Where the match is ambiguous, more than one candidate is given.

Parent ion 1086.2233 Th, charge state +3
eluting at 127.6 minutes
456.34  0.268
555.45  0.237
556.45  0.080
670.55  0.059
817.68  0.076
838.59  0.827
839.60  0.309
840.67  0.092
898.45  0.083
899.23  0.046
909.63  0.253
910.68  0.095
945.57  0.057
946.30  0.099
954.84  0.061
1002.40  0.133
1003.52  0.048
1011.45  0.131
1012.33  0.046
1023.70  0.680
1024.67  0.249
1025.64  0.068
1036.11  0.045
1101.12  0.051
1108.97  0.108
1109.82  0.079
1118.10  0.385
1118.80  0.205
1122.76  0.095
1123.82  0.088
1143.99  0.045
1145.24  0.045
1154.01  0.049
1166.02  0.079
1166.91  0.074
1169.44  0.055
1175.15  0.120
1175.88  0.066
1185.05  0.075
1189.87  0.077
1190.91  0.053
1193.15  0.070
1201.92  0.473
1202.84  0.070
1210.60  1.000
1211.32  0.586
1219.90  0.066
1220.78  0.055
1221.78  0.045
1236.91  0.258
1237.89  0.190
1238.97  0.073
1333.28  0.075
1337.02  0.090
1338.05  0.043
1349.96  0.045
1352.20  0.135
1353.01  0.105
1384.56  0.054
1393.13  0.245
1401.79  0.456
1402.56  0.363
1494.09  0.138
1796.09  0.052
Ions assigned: y4 (456.34), y5 (555.45), y8 (838.59), y9 (909.63), y10 (1023.70), y11 (1122.76), y12 (1236.91), y13 (1349.96), b7 (817.68), b11 (1189.87), b12 (1337.02), b17²⁺ (954.84), b18²⁺ (1011.45), b22²⁺ (1210.60), b17-H2O²⁺ (945.57), b18-H2O²⁺ (1002.40), b20-H2O²⁺ (1108.97), y5 iso1 (556.45), y8 iso1 (839.60), y9 iso1 (910.68), y10 iso1 (1024.67), b11 iso1 (1190.91), y12 iso1 (1237.89), b12 iso1 (1338.05)
Rank 1: ALTERVFGTDVFDEVDLLNVNAPADVPSPR, very likely, 90%
Elemental formula: C144H226N38O48 | Explained intensity: 52% | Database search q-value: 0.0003 | Protein: 5'-nucleotidase SurE (surE, A0A8T5CGC0) | Location: 157-186

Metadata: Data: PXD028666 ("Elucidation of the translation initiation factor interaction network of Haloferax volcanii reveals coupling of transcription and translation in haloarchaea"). Sample origin: Haloferax volcanii. Sample details: material: cytoplasmic extract, nickel affinity eluate; extract: His6-tag co-affinity isolation, tryptic digest. The sample was digested using trypsin. Note that the data were acquired on LTQ Orbitrap Velos with CID fragmentation. MS2 resolution: low (0.5 m/z tolerance).